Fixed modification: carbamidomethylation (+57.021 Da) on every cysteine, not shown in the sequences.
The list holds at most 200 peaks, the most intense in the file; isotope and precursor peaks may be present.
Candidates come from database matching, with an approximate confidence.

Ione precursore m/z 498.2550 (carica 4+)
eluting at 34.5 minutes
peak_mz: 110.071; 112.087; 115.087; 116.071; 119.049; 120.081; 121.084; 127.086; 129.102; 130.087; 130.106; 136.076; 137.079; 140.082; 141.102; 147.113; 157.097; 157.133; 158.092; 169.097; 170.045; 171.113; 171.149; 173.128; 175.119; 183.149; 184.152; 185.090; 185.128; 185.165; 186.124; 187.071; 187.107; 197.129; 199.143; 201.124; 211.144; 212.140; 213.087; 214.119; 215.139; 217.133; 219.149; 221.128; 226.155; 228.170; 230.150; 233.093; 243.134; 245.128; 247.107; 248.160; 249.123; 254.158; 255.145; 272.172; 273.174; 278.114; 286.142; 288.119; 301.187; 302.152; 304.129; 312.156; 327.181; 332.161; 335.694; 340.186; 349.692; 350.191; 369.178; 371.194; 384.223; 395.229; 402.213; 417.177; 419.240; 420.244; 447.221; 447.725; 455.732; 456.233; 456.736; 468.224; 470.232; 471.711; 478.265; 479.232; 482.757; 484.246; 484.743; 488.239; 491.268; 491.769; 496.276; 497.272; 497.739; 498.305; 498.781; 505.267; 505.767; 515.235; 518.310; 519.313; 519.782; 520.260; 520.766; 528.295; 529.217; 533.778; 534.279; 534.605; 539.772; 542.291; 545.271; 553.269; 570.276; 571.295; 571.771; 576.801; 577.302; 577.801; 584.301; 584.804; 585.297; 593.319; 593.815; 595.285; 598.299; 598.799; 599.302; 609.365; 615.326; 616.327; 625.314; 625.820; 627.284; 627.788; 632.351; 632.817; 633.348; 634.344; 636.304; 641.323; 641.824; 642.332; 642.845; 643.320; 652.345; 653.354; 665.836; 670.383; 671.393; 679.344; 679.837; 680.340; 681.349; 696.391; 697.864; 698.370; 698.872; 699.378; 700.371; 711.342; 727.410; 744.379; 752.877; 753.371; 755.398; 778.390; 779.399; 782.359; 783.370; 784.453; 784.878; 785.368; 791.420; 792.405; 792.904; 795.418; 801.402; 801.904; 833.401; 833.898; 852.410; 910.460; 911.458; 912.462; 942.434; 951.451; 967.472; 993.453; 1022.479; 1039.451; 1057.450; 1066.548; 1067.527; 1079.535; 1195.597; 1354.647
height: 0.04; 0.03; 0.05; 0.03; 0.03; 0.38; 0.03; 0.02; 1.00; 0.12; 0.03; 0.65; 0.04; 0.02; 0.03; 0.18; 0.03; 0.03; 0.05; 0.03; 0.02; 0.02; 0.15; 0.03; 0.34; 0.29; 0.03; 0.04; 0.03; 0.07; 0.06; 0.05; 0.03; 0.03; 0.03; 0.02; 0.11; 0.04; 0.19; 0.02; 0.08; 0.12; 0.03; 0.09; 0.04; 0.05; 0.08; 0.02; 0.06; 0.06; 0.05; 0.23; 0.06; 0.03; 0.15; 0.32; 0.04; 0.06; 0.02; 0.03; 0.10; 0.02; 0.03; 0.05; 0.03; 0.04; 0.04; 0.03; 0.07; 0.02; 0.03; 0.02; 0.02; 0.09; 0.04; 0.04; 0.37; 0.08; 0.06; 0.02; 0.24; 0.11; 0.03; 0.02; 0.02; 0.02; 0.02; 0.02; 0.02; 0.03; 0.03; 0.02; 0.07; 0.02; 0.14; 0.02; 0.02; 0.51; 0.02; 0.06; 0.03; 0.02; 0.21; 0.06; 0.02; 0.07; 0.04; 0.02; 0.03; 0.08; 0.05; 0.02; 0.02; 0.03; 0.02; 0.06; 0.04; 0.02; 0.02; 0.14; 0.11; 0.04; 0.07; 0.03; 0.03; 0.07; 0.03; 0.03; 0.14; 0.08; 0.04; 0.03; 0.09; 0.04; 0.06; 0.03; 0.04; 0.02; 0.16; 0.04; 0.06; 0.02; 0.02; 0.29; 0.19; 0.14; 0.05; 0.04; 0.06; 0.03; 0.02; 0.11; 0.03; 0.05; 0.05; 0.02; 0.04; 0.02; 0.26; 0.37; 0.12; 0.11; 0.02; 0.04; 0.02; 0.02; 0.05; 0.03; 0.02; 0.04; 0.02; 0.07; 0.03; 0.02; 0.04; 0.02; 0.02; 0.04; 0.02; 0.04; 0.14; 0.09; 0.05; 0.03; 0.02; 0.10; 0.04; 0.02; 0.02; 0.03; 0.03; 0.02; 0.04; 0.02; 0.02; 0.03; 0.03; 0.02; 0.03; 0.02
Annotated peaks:
175.12: y1
272.17: y2
419.24: y3
518.31: y4
632.35: y5
226.16: b2
542.29: b4
698.37: b6
349.69: b6^2
910.46: b8
455.73: b8^2
505.27: b9^2
1066.55: b10
533.78: b10^2
1195.60: b11
598.30: b11^2
679.84: b12^2
158.09: y1-NH3
255.15: y2-NH3
402.21: y3-NH3
615.33: y5-NH3
681.35: b6-NH3
447.22: b8-NH3^2
670.38: a6
286.14: VGE internal
312.16: VPD internal
369.18: GVPD internal
112.09: immonium R-NH3
120.08: immonium F
136.08: immonium Y
121.08: immonium F 13C
137.08: immonium Y 13C
273.17: y2 13C
350.19: b6^2 13C
420.24: y3 13C
447.73: b8-NH3^2 13C
456.23: b8^2 13C
456.74: b8^2 13C2
505.77: b9^2 13C
519.31: y4 13C
534.28: b10^2 13C
598.80: b11^2 13C
599.30: b11^2 13C2
616.33: y5-NH3 13C
671.39: a6 13C
680.34: b12^2 13C
699.38: b6 13C
911.46: b8 13C
912.46: b8 13C2
Rank 1: KPRCGVPDVGEYNVFPR
Estimated probability: 99%
Calculated mass: 1988.9891 Da
Precursor mass error: +0.9 ppm
Matched intensity: 36%
Bonds covered: 12 of 16
Neutral mass: 1988.991 Da
Order not shown by the fragments: K1-P2, R3-C4, G5-V6, P7-D8

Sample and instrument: Sample details: run type: standard. Precursor fragmentation: HCD. Material: synthetic peptides.